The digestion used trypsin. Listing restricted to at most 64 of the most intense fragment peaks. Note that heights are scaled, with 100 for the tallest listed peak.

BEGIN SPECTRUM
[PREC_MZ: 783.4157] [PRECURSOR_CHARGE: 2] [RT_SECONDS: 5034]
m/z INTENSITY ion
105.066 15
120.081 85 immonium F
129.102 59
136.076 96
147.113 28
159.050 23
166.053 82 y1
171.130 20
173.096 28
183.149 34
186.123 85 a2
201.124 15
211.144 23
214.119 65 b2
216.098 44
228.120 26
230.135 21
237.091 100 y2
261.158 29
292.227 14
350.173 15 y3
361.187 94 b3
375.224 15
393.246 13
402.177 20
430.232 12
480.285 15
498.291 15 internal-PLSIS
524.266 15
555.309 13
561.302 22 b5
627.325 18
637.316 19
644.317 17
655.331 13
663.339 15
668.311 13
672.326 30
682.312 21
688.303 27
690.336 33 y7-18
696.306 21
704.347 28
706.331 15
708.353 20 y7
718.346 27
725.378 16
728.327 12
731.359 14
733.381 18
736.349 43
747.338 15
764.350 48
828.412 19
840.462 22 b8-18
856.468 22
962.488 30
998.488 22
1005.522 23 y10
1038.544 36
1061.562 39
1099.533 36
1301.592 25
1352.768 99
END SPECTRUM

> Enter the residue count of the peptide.
The peptide is 15 residues long.

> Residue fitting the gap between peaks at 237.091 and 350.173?
The peaks are 113.082 apart, matching leucine or isoleucine (L/I) with residue mass 113.084.

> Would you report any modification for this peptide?
Yep: oxidation on M15.

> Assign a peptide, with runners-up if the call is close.
NVFISPLSISSALAM[Oxidation] 0.95; alternatively NVFLSPLSLSSALAM[Oxidation] 0.05
The I/L forms fit the peaks equally well.

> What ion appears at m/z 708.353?
It is y7 at m/z 708.353: the last 7 residues (ISSALAM), charge 1+.

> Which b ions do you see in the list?
b2, b3 and b5.

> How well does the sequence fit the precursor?
Computed m/z 783.4158, giving -0.1 ppm error.